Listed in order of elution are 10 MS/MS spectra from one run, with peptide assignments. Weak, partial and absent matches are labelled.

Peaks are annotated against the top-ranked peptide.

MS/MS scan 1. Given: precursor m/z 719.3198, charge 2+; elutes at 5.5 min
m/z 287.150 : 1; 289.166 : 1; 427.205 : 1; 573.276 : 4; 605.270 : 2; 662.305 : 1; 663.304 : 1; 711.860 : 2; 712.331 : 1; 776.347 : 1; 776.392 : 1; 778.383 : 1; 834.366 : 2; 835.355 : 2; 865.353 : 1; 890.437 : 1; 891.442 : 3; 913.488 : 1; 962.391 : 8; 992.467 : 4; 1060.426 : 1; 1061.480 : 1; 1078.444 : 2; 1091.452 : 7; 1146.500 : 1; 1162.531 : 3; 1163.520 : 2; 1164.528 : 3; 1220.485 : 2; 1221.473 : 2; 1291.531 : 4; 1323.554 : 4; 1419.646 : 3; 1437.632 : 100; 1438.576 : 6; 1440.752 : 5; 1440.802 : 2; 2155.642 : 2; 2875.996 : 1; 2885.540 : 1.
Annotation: 605.270 = y5, 865.353 = y7, 573.276 = b4, 962.391 = b7, 1091.452 = b8, 1220.485 = b9, 1291.531 = b10, 287.150 = b2-NH3, 1437.632 = precursor
Suggested sequence: FRPD(cam)MEEEEAK (45%); or (cam)-FRPDMEEEEAK (15%)

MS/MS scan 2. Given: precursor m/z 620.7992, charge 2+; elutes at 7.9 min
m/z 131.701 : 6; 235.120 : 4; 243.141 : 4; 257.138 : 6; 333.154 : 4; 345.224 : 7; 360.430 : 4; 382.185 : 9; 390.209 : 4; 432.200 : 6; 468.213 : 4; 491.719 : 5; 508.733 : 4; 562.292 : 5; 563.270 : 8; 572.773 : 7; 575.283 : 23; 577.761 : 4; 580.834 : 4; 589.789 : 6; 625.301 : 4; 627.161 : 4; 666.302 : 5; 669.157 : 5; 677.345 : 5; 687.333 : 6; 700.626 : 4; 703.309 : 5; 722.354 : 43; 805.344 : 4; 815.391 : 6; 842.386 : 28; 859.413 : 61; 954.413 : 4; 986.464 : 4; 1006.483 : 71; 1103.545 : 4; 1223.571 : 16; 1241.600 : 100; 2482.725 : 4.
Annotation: 390.209 = y3, 575.283 = y5, 722.354 = y6, 859.413 = y7, 1006.483 = y8, 235.120 = b2, 382.185 = b3, 666.302 = b5, 842.386 = y7-NH3, 563.270 = y9-H2O 2+, 468.213 = b8-NH3 2+, 333.154 = int(FGQ), 432.200 = int(FHF)
Suggested sequence: PHFHFGQTNR (99%)
Modifications: none; Calculated monoisotopic mass: 1239.5897 Da; Protein: Elongation factor 1-gamma (Eef1g, Q9D8N0); Species: Mus musculus; Order taken from the database: P1-H2, G6-Q7, T8-R10

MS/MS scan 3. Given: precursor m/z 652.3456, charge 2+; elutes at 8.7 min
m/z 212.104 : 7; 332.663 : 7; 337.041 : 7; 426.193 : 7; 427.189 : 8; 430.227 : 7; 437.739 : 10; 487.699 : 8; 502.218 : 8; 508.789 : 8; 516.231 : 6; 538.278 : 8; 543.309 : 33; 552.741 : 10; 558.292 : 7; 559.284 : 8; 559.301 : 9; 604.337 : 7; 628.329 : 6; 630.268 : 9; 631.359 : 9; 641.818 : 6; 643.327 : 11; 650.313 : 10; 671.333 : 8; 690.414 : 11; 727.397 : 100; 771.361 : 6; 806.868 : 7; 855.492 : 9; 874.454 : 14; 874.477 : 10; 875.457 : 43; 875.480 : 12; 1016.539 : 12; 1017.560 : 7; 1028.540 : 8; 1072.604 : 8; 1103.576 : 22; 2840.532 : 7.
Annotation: 543.309 = y4, 727.397 = y6, 874.477 = y7, 437.739 = y7 2+, 1016.539 = y9, 1103.576 = y10, 430.227 = b5, 559.284 = b6-H2O
Suggested sequence: VTSAAFPSPIE(cam)K (35%)

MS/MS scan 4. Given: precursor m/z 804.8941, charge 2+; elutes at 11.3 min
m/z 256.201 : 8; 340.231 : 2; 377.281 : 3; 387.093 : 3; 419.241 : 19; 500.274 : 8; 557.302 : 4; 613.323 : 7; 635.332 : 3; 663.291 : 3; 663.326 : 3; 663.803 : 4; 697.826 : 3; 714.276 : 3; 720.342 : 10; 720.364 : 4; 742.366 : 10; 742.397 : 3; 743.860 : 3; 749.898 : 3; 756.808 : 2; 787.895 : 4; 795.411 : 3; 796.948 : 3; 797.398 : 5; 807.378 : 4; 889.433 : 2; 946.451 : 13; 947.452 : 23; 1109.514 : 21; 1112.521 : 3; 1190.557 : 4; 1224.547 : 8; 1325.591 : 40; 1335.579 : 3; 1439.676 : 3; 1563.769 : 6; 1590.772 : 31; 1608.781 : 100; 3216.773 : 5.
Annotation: 419.241 = y3, 613.323 = y5, 742.366 = y6, 889.433 = y7, 946.451 = y8, 1109.514 = y9, 1224.547 = y10, 1325.591 = y11, 663.291 = y11 2+, 500.274 = b4, 663.326 = b5, 720.364 = b6, 1190.557 = b10, 256.201 = a2, 1608.781 = precursor
Suggested sequence: (cam)-ILTDYGFEGHPFR (65%)

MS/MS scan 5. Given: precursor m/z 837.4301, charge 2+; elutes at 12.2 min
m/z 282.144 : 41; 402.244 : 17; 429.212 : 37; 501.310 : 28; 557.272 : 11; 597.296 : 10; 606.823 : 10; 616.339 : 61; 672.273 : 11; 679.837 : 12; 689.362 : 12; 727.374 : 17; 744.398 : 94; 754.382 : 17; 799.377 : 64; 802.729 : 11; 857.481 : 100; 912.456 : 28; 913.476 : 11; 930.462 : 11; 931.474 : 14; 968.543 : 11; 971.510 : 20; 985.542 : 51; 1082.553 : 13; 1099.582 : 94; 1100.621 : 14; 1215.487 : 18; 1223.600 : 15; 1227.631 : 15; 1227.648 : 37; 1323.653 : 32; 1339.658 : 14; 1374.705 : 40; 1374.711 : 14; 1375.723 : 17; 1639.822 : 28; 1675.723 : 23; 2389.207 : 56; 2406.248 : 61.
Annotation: 402.244 = y3, 501.310 = y4, 616.339 = y5, 744.398 = y6, 857.481 = y7, 985.542 = y8, 1099.582 = y9, 1227.648 = y10, 1374.711 = y11, 930.462 = b7, 727.374 = y6-NH3, 1082.553 = y9-NH3, 282.144 = b2-H2O, 429.212 = b3-H2O, 557.272 = b4-H2O, 799.377 = b6-H2O, 912.456 = b7-H2O, 1375.723 = y11 isotope
Suggested sequence: E(cam)LFQNQLQDVNLR (45%); or (cam)-ELFQNQLQDVNLR (15%)

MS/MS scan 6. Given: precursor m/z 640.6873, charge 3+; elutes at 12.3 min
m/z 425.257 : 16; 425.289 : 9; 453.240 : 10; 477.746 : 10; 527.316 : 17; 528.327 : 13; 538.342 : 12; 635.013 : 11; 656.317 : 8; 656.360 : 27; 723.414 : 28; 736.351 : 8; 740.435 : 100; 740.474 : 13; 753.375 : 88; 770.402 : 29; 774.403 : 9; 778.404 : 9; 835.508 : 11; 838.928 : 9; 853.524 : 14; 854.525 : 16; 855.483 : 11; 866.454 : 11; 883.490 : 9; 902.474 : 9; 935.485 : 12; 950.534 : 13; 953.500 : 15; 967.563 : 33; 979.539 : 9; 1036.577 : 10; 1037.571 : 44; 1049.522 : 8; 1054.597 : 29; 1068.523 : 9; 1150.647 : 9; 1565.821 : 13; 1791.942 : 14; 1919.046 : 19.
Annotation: 425.257 = y3, 538.342 = y4, 740.435 = y6, 853.524 = y7, 967.563 = y8, 1054.597 = y9, 1791.942 = y16, 527.316 = b5, 656.360 = b6, 753.375 = b7, 866.454 = b8, 953.500 = b9, 723.414 = y6-NH3, 835.508 = y7-H2O, 950.534 = y8-NH3, 1036.577 = y9-H2O, 1037.571 = y9-NH3, 1150.647 = y10-NH3, 736.351 = b7-NH3, 935.485 = b9-H2O, 1049.522 = b10-H2O, 635.013 = precursor-NH3 3+, 453.240 = int(TTLH)
Suggested sequence: KVEGLEN(-nh3)LSNLTTLHLR (65%)

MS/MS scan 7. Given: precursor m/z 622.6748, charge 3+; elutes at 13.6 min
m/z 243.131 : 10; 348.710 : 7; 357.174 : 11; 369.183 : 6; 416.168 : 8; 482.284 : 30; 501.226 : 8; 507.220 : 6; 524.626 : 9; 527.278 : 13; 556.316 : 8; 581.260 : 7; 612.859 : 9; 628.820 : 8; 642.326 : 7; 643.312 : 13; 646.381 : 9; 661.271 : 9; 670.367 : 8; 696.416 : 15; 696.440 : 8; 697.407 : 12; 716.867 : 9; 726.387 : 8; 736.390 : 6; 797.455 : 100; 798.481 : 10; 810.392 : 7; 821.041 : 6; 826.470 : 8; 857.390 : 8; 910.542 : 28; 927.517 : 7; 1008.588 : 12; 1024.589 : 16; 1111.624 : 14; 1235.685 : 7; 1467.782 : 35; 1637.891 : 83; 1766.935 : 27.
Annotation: 482.284 = y3, 696.416 = y5, 348.710 = y5 2+, 797.455 = y6, 910.542 = y7, 1024.589 = y8, 1111.624 = y9, 556.316 = y9 2+, 612.859 = y10 2+, 1467.782 = y12, 1637.891 = y14, 1766.935 = y15, 357.174 = int(LEN)
Suggested sequence: VEGLENLSNLTTLH(cam)LR (70%)

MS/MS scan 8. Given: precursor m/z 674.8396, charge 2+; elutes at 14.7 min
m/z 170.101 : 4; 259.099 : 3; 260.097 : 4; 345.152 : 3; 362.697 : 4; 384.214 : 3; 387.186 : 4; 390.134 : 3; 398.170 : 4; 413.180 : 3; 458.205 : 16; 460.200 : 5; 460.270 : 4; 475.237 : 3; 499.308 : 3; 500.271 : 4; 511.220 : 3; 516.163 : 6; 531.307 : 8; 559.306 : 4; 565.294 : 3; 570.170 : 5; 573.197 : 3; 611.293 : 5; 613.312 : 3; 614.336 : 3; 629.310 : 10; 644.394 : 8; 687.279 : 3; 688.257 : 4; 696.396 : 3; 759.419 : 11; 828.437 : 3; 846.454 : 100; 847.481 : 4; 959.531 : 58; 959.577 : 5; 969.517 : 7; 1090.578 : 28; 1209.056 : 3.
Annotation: 460.270 = y4, 531.307 = y5, 644.394 = y6, 759.419 = y7, 846.454 = y8, 959.531 = y9, 1090.578 = y10, 259.099 = b2, 390.134 = b3, 828.437 = y8-H2O, 687.279 = b6-H2O, 688.257 = b6-NH3, 387.186 = int(SDLA)
Suggested sequence: (cam)-SNMISDLAELAK (65%)

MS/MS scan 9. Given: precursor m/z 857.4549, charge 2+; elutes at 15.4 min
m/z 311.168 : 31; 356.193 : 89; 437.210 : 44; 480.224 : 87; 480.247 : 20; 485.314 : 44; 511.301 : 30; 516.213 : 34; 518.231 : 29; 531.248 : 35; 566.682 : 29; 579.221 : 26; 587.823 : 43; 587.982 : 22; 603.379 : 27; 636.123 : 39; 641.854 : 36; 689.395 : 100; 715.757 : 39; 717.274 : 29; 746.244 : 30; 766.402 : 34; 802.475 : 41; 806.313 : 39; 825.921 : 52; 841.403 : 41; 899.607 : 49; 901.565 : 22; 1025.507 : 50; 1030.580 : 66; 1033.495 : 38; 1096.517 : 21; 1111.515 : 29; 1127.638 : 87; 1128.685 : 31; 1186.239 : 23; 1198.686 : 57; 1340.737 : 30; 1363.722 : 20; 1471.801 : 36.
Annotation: 689.395 = y6, 802.475 = y7, 1030.580 = y9, 1127.638 = y10, 1198.686 = y11, 1471.801 = y13, 356.193 = b3, 516.213 = b4, 1025.507 = b9
Suggested sequence: (cam)-NALC(cam)APEVISLINSR (70%)

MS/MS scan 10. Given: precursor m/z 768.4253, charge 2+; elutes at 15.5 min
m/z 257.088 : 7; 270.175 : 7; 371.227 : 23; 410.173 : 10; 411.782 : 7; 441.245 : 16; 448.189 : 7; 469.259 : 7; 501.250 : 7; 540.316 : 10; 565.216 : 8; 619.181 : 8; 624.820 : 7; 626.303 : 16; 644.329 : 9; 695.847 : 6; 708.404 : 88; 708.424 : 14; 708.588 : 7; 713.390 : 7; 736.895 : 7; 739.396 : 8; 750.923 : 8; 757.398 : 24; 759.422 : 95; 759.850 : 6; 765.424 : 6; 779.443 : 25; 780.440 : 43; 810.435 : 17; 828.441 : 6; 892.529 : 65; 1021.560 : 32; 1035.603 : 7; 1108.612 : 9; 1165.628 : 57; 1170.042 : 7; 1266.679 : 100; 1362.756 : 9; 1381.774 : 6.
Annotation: 441.245 = y3, 540.316 = y4, 708.404 = y6, 779.443 = y7, 892.529 = y8, 1021.560 = y9, 1108.612 = y10, 1165.628 = y11, 1266.679 = y12, 371.227 = b3, 644.329 = b6, 757.398 = b7, 828.441 = b8, 1362.756 = y13-NH3, 626.303 = b6-H2O, 739.396 = b7-H2O, 810.435 = b8-H2O, 759.422 = precursor-H2O 2+
Suggested sequence: (cam)-VLTGSELAPAVFFK (55%)

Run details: organism=Mus musculus. Recorded for this sample: material: sperm; genotype: wild type; extract: urea lysate, trypsin digest. Protein digestion was performed with trypsin. Note that the instrument was timsTOF Pro.